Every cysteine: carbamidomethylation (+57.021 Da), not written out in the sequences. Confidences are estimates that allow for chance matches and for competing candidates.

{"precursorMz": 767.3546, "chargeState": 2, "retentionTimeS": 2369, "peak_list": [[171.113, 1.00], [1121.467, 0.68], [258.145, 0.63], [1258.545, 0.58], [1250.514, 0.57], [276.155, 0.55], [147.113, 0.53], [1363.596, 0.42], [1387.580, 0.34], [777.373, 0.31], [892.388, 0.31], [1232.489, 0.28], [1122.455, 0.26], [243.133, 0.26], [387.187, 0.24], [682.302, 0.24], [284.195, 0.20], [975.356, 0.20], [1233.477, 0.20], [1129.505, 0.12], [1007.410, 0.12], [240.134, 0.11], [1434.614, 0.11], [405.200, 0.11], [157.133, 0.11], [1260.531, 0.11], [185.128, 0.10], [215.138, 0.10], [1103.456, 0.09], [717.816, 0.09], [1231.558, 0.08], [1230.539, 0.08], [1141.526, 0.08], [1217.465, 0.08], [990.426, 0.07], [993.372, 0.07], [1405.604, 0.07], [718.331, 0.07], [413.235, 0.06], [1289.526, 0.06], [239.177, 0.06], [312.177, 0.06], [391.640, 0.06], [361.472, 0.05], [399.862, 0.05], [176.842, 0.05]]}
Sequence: VALENDDRSEEEK [0.99]
Mods: none; Formula: C61H100N18O28; Error: -0.5 ppm; Intensity explained: 83%; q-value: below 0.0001; Protein match: Ataxin-2 (ATXN2, Q99700); Protein positions: 458-470; Organism: Homo sapiens; Residues the ladder does not order: R8-E10
Labelled peaks:
| m/z | ion |
|---|---|
| 147.11 | y1 |
| 157.13 | int. AL-CO |
| 171.11 | b2 |
| 185.13 | int. AL |
| 215.14 | int. LE-CO |
| 243.13 | int. LE |
| 258.15 | y2-H2O |
| 276.16 | y2 |
| 284.20 | b3 |
| 387.19 | y3-H2O |
| 405.20 | y3 |
| 413.24 | b4 |
| 682.30 | y11++ |
| 717.82 | y12++ |
| 777.37 | y6 |
| 892.39 | y7 |
| 1007.41 | y8 |
| 1103.46 | y9-H2O |
| 1121.47 | y9 |
| 1129.51 | b10 |
| 1232.49 | y10-H2O |
| 1233.48 | y10-NH3 |
| 1250.51 | y10 |
| 1258.55 | b11 |
| 1363.60 | y11 |
| 1387.58 | b12 |
| 1434.61 | y12 |

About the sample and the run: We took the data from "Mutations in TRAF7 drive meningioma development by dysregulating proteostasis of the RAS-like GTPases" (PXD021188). The specimen is from Homo sapiens. Sample conditions: material: primary meningeal cells; extract: tryptic digest, total proteome. Protease for the digest: trypsin. Which instrument? Q Exactive HF.